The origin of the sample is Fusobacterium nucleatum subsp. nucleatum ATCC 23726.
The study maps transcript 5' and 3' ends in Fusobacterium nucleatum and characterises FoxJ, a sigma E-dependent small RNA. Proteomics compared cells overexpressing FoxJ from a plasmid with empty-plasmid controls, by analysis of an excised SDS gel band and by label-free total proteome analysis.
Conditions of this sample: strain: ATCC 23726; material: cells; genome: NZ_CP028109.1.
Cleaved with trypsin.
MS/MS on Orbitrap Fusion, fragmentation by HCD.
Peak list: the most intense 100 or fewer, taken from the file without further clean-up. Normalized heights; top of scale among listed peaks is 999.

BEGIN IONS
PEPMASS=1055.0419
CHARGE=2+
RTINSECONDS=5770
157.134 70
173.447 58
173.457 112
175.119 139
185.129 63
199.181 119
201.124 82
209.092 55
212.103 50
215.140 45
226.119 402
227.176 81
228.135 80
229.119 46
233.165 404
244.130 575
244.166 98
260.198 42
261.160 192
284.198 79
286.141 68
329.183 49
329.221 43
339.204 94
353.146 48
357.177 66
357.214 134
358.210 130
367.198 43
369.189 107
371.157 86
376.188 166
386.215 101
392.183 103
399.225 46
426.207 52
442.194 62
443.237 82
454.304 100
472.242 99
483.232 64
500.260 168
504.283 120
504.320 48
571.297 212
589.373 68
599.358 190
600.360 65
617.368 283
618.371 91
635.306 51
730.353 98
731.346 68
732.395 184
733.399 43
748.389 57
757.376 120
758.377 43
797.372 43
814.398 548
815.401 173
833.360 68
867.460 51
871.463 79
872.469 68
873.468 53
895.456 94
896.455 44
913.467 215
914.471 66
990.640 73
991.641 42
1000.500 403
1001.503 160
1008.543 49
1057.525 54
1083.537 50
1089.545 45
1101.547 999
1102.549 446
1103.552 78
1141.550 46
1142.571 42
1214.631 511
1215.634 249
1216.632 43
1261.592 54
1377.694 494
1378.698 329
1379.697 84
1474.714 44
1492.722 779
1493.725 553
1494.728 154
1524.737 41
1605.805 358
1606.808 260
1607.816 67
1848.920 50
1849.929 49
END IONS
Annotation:
mz,ion
175.119,y1
386.215,y4
443.237,y5
500.260,y6
571.297,y7
757.376,y8
814.398,y9
913.467,y10
1000.500,y11
1101.547,y12
1214.631,y13
1377.694,y14
1492.722,y15
1605.805,y16
867.460,y17(2+)
1848.920,y18
261.160,b2
376.188,b3
504.283,b4
617.368,b5
732.395,b6
895.456,b7
1008.543,b8
369.189,y4-NH3
426.207,y5-NH3
483.232,y6-NH3
797.372,y9-NH3
1083.537,y12-H2O
1474.714,y15-H2O
599.358,b5-H2O
233.165,a2
589.373,a5
201.124,internal ID-CO
212.103,internal GGP
215.140,internal IT
229.119,internal ID
244.130,internal DK
357.214,internal IDK
392.183,internal IDY
472.242,internal DKID
600.360,b5-H2O 13C
618.371,b5 13C
733.399,b6 13C
758.377,y8 13C
815.401,y9 13C
896.455,b7 13C
914.471,y10 13C
1001.503,y11 13C
1102.549,y12 13C
1103.552,y12 13C2
1215.634,y13 13C
1216.632,y13 13C2
1378.698,y14 13C
1379.697,y14 13C2
1493.725,y15 13C
1494.728,y15 13C2
1606.808,y16 13C
1607.816,y16 13C2
1849.929,y18 13C
Candidate peptides:
1) FIDKIDYITSVGWAGGPGGR - very high
Mods: none
Error: +0.1 ppm
Matched intensity: 79%
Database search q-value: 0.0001
Protein: Glutaconate CoA-transferase subunit B (gctB, D5RC24)
Stretches of unproven order: F1-I2, P17-G19